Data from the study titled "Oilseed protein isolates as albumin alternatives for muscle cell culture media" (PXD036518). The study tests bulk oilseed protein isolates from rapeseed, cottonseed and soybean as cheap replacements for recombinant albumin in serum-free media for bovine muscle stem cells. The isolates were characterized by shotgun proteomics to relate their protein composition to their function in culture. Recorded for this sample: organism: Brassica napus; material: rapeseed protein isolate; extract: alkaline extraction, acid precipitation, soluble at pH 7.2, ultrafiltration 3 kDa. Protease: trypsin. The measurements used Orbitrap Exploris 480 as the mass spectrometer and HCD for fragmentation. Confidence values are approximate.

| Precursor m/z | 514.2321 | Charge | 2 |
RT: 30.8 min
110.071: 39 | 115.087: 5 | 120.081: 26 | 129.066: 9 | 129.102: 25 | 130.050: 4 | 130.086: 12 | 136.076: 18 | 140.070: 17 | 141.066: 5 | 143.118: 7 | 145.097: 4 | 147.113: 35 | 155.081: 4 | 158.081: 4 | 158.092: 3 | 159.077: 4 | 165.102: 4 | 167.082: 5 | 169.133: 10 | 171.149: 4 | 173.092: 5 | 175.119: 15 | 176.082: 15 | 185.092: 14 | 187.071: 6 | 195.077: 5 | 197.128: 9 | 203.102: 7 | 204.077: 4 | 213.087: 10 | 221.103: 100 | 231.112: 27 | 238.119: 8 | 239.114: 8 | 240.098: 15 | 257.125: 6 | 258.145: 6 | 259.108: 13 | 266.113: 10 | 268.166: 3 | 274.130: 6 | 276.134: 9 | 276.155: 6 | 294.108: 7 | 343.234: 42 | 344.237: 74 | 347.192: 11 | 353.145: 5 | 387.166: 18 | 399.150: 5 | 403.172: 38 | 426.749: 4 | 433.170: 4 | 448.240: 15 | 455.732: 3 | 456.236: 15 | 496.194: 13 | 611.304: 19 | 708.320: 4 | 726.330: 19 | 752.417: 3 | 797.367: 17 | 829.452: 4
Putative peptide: ETADYTAEK
ID confidence: 99%
Modified residues: none | Chemical formula: C43H66N10O19 | Monoisotopic mass: 1026.4506 Da | Mass error: -0.9 ppm | Share of listed intensity explained: 24% | Cleavages seen: 7 of 8 | Order taken from the database: E1-T2
What each peak is: 147.113 = y1 | 129.102 = y1-18 | 726.330 = y6 | 611.304 = y5 | 136.076 = Imm-Y | 797.367 = y7 | 448.240 = y4 | 130.086 = y1-17 | 347.192 = y3 | 213.087 = b2-18 | 203.102 = a2 | 258.145 = y2-18 | 276.155 = y2 | 399.150 = b4-18 | 708.320 = y6-18